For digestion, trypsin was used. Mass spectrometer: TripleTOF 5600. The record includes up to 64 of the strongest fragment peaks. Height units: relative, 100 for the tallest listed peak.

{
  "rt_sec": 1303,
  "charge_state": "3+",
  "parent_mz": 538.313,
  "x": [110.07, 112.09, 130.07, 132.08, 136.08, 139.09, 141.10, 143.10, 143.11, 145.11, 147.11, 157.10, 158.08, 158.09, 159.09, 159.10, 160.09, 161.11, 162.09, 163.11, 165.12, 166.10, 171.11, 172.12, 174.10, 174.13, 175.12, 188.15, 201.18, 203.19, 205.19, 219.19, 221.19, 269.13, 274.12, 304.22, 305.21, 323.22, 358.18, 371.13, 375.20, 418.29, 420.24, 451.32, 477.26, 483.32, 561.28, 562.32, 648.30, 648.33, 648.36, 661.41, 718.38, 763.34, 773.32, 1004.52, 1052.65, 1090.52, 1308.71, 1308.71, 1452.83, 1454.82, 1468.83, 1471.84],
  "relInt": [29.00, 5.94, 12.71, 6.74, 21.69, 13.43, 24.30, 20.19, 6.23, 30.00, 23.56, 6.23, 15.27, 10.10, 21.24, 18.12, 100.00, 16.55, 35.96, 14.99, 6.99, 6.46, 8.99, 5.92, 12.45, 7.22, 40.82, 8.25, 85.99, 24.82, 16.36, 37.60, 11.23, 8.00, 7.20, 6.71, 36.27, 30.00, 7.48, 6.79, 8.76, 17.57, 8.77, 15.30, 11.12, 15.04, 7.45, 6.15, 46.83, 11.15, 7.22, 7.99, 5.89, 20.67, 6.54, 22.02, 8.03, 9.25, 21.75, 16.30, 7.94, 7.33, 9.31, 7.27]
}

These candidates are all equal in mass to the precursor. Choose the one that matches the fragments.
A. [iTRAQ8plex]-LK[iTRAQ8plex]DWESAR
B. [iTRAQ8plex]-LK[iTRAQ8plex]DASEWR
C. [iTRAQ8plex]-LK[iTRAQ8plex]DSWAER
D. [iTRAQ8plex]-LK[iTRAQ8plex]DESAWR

C - [iTRAQ8plex]-LK[iTRAQ8plex]DSWAER.

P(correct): 99%
Identified fragments: 158.09: y1-NH3, 159.09: immonium W, 175.12: y1, 358.18: y3-NH3, 375.20: y3, 418.29: b1, 483.32: b3++, 561.28: y4, 648.30: y5, 763.34: y6, 1052.65: b4